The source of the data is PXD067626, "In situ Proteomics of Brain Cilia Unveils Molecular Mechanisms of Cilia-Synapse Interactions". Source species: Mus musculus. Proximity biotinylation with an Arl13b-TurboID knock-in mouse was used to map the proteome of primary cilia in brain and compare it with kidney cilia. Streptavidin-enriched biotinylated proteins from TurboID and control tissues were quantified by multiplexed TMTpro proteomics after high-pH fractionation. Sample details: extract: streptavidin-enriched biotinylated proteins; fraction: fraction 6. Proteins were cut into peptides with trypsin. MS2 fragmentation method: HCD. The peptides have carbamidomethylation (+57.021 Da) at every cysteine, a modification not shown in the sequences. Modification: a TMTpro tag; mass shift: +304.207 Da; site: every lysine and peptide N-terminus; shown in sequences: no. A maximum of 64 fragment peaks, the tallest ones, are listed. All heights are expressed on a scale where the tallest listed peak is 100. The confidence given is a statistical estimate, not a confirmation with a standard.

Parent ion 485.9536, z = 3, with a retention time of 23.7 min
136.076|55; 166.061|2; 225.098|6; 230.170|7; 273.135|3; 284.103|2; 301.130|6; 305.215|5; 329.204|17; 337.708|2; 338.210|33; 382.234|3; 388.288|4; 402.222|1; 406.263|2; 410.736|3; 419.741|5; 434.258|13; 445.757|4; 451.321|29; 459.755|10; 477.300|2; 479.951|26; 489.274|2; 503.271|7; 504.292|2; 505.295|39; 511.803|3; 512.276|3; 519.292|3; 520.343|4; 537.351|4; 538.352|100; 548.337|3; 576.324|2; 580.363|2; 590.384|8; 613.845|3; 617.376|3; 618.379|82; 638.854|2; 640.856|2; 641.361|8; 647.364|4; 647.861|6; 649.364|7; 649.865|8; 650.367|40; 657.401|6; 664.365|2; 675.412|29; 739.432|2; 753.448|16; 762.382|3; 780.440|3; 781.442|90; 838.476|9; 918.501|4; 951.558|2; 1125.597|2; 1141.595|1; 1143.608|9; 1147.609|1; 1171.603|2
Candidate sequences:
#1 EALYHSK - 0.99
Chemical formula: C54[13C]14H108N12[15N]4O18
Intensity explained: 80%
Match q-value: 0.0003
Measured neutral mass: 1454.839 Da
Residues the ladder does not order: none
Matched peaks: 451.321 -> y1, 538.352 -> y2, 675.412 -> y3, 338.210 -> y3++, 838.476 -> y4, 419.741 -> y4++, 951.558 -> y5, 511.803 -> y6++, 434.258 -> b1, 505.295 -> b2, 618.379 -> b3, 781.442 -> b4, 918.501 -> b5, 459.755 -> b5++, 503.271 -> b6++, 520.343 -> y2-H2O, 657.401 -> y3-H2O, 329.204 -> y3-H2O++, 410.736 -> y4-H2O++, 406.263 -> a1, 477.300 -> a2, 590.384 -> a3, 753.448 -> a4, 479.951 -> prec-H2O+++, 225.098 -> HS internal, 273.135 -> YH-CO internal, 301.130 -> YH internal, 136.076 -> Imm-Y, 305.215 -> tag ion